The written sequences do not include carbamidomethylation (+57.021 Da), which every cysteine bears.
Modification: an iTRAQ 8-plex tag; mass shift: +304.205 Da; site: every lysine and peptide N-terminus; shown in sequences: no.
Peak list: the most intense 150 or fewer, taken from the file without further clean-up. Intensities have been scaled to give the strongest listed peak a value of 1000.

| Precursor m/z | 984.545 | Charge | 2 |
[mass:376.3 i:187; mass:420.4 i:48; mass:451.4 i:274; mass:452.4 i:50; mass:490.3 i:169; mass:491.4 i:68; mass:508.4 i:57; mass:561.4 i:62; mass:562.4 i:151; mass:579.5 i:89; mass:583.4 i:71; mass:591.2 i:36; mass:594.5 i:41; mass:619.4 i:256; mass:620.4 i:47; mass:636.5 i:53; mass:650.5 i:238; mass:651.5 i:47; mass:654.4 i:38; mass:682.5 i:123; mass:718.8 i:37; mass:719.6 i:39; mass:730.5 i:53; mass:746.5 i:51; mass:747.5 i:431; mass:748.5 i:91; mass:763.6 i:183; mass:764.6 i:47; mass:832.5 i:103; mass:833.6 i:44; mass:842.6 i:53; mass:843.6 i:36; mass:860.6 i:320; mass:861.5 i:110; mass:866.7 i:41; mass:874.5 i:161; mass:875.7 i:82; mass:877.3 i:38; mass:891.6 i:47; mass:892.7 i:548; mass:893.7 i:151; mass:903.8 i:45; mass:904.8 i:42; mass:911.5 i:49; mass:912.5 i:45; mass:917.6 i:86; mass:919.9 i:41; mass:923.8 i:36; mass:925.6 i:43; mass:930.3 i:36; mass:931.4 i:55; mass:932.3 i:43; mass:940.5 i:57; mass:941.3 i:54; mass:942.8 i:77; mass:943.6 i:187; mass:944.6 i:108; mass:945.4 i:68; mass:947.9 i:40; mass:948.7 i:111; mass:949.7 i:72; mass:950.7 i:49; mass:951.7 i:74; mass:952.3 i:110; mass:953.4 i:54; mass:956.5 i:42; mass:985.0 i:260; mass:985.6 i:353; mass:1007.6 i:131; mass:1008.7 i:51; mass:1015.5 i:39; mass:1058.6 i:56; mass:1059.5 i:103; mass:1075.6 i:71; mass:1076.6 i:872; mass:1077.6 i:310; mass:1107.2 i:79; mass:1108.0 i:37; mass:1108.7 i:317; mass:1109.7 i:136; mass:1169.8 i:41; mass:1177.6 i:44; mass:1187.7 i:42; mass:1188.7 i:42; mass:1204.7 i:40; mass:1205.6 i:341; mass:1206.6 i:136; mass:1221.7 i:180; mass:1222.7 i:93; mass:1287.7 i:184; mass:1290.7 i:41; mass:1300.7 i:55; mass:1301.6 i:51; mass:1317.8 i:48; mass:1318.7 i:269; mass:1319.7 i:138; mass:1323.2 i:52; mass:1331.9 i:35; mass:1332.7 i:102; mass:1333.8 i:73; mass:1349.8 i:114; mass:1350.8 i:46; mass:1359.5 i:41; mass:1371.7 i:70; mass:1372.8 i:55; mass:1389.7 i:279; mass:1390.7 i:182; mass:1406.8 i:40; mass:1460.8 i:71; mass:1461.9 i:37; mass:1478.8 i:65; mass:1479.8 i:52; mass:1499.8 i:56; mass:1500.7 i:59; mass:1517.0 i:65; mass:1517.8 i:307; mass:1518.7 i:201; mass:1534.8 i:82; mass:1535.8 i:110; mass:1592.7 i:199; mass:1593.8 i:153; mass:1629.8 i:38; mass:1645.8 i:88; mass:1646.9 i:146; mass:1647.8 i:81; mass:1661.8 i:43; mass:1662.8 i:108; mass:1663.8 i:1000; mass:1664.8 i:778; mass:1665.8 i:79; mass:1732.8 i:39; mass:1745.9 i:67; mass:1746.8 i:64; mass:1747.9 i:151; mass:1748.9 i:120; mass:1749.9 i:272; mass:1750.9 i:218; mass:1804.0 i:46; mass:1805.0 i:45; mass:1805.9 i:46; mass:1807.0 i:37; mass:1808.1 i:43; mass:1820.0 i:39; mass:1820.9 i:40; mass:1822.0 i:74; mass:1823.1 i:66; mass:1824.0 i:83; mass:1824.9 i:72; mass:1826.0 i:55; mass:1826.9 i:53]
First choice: ANEQLTDELAQK [99%]
Modified residues: only the fixed ones | Calculated mass: 1967.0785 Da | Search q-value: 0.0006 | Measured neutral mass: 1967.075 Da | Residues whose order the peaks leave open: none
Fragment assignments:
- y1, 451.4
- y2, 579.5
- y3, 650.5
- y4, 763.6
- y5, 892.7
- y6, 1007.6
- y7, 1108.7
- y8, 1221.7
- y9, 1349.8
- y10, 1478.8
- y11, 1592.7
- b1, 376.3
- b2, 490.3
- b3, 619.4
- b4, 747.5
- b5, 860.6
- b7, 1076.6
- b8, 1205.6
- b9, 1318.7
- b10, 1389.7
- b11, 1517.8
- y2-H2O, 561.4
- y2-NH3, 562.4
- y4-NH3, 746.5
- y5-H2O, 874.5
- y8-NH3, 1204.7
- y9-H2O, 1331.9
- y9-NH3, 1332.7
- y10-H2O, 1460.8
- b4-NH3, 730.5
- b5-H2O, 842.6
- b6-H2O, 943.6
- b7-H2O, 1058.6
- b7-NH3, 1059.5
- b8-H2O, 1187.7
- b9-H2O, 1300.7
- b10-H2O, 1371.7
- b11-H2O, 1499.8
- b11-NH3, 1500.7
- a4, 719.6
- a5, 832.5
- y1 M+1, 452.4
- b2 M+1, 491.4
- b3 M+1, 620.4
- y3 M+1, 651.5
- b4 M+1, 748.5
- y4 M+1, 764.6
- b5 M+1, 861.5
- y5 M+1, 893.7
- y6 M+1, 1008.7
- b7 M+1, 1077.6
- y7 M+1, 1109.7
- b8 M+1, 1206.6
- y8 M+1, 1222.7
- b9 M+1, 1319.7
- y9-NH3 M+1, 1333.8
- y9 M+1, 1350.8
- b10 M+1, 1390.7
- y10 M+1, 1479.8
- b11 M+1, 1518.7
- y11 M+1, 1593.8

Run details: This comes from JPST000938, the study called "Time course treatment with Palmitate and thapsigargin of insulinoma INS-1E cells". The sample originates from Rattus rattus. The protease used was trypsin. Mass spectrometer: LTQ Orbitrap Velos. Fragmentation method: CID. Fragment m/z values are accurate only to about 0.5.